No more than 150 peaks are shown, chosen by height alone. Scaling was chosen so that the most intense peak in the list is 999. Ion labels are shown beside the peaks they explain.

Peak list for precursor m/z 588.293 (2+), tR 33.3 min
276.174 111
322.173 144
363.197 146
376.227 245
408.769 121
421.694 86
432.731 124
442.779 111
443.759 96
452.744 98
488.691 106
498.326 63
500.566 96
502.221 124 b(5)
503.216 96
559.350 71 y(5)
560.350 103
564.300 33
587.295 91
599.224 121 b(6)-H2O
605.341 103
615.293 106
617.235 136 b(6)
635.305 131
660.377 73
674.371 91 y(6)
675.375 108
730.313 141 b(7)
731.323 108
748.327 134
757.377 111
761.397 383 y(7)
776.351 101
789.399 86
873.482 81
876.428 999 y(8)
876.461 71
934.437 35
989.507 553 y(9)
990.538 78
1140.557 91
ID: DALDSDIADLK (99%)
Explained intensity: 44%; Bond coverage: 6 of 10; From protein: Leucyl aminopeptidase (CCNA_03032, A0A0H3CDR6); Residues: 390-400; Stretches of unproven order: D1-A2, A8-K11

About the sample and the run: Origin (species): Caulobacter vibrioides NA1000. Experimental condition: strain: NA1000; medium: PYE. Proteins were cut into peptides with trypsin. Source instrument: timsTOF Pro.